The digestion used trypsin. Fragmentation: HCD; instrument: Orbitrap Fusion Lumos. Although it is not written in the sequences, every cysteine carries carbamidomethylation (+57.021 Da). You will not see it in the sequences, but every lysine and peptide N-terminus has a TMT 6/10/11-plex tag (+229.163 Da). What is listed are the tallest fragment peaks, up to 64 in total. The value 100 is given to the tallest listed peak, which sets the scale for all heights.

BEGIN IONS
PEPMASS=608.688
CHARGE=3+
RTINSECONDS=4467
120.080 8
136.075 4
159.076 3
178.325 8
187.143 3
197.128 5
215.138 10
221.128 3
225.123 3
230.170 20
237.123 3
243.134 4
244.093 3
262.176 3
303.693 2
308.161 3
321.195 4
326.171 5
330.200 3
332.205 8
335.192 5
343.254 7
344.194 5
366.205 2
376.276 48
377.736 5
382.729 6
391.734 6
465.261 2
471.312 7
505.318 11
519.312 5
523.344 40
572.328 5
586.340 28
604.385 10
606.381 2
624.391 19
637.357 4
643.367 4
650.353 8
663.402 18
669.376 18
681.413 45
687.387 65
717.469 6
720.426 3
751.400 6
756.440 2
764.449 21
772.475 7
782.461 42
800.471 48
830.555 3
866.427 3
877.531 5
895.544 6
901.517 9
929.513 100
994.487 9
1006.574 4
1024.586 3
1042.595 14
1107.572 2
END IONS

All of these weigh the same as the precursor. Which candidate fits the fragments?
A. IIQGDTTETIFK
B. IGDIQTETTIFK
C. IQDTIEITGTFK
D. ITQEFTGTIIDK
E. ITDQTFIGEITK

Choose C, IQDTIEITGTFK. Compare the matched b and y ions: 5 for A, 5 for B, 16 for C, 5 for D and 3 for E.

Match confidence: high, 99%
Identified fragments:
imm(F) 120.080
int. TG 159.076
int. TI-28 187.143
int. TI-18 197.128
int. TI 215.138
int. IE-18 225.123
whole tag 230.170
int. IE 243.134
int. QD 244.093
y2^2 262.176
y3-18^2 303.693
y4-18^2 332.205
b1 343.254
y1 376.276
y5-18^2 382.729
y5^2 391.734
b2 471.312
y2 523.344
b3 586.340
y3-18 606.381
y3 624.391
y4-18 663.402
b4-18 669.376
y4 681.413
b4 687.387
y5-18 764.449
a5 772.475
y5 782.461
b5 800.471
y6-18 877.531
y6 895.544
a6 901.517
b6 929.513
y7-18 1006.574
y7 1024.586
b7 1042.595